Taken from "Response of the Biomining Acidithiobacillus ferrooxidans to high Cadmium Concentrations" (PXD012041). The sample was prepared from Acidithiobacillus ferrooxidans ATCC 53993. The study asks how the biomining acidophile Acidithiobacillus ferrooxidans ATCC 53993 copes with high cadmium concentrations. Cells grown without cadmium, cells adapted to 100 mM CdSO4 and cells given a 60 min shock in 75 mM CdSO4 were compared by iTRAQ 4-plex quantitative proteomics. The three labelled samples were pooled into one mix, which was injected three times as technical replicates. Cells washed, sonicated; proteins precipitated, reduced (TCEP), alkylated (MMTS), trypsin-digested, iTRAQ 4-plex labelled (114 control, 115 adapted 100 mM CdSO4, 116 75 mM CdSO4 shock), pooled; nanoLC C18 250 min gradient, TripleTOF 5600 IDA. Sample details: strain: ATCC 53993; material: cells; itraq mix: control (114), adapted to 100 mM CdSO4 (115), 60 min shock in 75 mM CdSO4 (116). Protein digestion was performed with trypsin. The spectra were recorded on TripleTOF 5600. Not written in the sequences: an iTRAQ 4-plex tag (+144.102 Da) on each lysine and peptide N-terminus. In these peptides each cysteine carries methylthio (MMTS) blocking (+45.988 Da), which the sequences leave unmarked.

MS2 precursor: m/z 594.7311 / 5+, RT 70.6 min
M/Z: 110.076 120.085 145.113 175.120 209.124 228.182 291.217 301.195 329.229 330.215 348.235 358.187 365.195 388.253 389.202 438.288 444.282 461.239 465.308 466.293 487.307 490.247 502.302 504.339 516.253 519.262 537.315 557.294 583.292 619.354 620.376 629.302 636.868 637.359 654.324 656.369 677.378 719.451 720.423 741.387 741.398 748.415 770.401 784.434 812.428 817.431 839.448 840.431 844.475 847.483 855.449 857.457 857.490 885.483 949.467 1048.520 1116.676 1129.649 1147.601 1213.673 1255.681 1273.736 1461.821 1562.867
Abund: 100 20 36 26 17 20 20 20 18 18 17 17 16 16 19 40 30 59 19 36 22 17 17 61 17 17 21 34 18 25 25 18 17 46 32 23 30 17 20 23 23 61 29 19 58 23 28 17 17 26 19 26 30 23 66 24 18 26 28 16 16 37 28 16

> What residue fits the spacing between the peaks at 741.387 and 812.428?
The difference is 71.041, which corresponds to alanine (A), residue mass 71.037.

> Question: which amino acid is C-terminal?
The residue is arginine (R).

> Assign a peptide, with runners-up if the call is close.
LAHAM[Oxidation]GAHVVLFTTSPGKVEDGKR
Posterior probability: 0.99
Alternatives: n/a

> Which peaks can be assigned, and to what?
{"175.120": "y1", "504.339": "y3", "619.354": "y4", "748.415": "y5", "847.483": "y6", "1273.736": "y9", "1461.821": "y11", "1562.867": "y12", "329.229": "b2", "466.293": "b3", "741.387": "b6", "812.428": "b7", "949.467": "b8", "1147.601": "b10", "784.434": "b20+++", "487.307": "y3-NH3", "885.483": "b8-CH4SO", "438.288": "a3", "365.195": "internal-GAHV"}

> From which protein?
NAD(P)-dependent alcohol dehydrogenase (DN052_02750, A0A2W1K7R5), residues 194 to 217; it is shared, with other genes numbering 1.